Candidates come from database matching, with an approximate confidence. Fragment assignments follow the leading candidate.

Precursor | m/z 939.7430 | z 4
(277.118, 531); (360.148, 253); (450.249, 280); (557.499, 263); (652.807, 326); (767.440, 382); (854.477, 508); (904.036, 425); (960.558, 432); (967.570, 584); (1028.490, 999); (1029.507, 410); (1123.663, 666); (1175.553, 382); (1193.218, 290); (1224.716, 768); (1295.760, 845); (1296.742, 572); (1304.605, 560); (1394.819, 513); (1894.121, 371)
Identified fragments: y7 = 854.477; y8 = 967.570; y10 = 1123.663; y11 = 1224.716; y12 = 1295.760; y13 = 1394.819; b9 = 1028.490; b10 = 1175.553; b11 = 1304.605; b11++ = 652.807; internal FE = 277.118
First choice: DLQEDKEAVFEVSDTMIAVLQVATGVISTLQIHR 90%
Modified residues: none
Formula: C164H271N43O55S
Calculated mass: 3754.9451 Da
Matched intensity: 64%
Bonds covered: 9 of 33
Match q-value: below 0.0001
Organism: Mus musculus

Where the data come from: The sample derives from Mus musculus. Proteolysis was carried out with trypsin. Precursors were fragmented using HCD; instrument: Orbitrap Exploris 480.